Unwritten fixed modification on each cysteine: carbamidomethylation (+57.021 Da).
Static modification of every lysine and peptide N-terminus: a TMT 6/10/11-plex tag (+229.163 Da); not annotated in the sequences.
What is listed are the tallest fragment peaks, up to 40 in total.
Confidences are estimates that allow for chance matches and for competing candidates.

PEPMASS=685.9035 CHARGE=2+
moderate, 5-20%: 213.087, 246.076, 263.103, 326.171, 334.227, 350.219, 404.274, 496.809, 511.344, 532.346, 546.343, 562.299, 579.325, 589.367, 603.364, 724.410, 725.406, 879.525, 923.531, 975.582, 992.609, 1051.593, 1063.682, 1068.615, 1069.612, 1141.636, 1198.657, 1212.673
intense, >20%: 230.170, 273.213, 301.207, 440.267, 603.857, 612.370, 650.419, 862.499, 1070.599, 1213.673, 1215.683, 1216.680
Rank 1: APIRPDIVNF
Certainty: confident
Modified residues: only the fixed ones | Molecular formula: C61[13C]4H104N15[15N]O16 | Precursor mass error: +0.3 ppm | Share of listed intensity explained: 57% | Bonds covered: 6 of 9 | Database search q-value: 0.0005 | Protein match: Large ribosomal subunit protein uL4 (Rpl4, Q9D8E6) | Organism: Mus musculus | Precursor neutral mass: 1369.792 Da | Order taken from the database: P2-I3, R4-D6
Assignments:
* 440.27 = b(6) 2+
* 862.50 = b(6)-NH3
* 1070.60 = y(9)
* 230.17 = intact tag
* 650.42 = b(4)-NH3
* 301.21 = b(1)
* 273.21 = a(1)
* 879.53 = b(6)
* 213.09 = internal-PD
* 975.58 = b(7)-NH3
* 603.36 = b(9) 2+
* 579.33 = internal-PIRPD
* 511.34 = b(3)
* 496.81 = b(7) 2+
* 546.34 = b(8) 2+
* 326.17 = internal-PDI
* 263.10 = y(2)-NH3
* 992.61 = b(7)

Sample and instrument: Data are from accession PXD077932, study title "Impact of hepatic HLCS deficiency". The sample originates from Mus musculus. Experimental condition: run type: fraction series; material: liver; genotype: Hlcs floxed; time: 24 h fasted; tmt mix: eGFP-injected control and iCre-injected Hlcs liver knockout; fraction: 5. The protein sample was treated with trypsin for digestion. The instrument was Orbitrap Fusion Lumos, and the fragmentation method was HCD.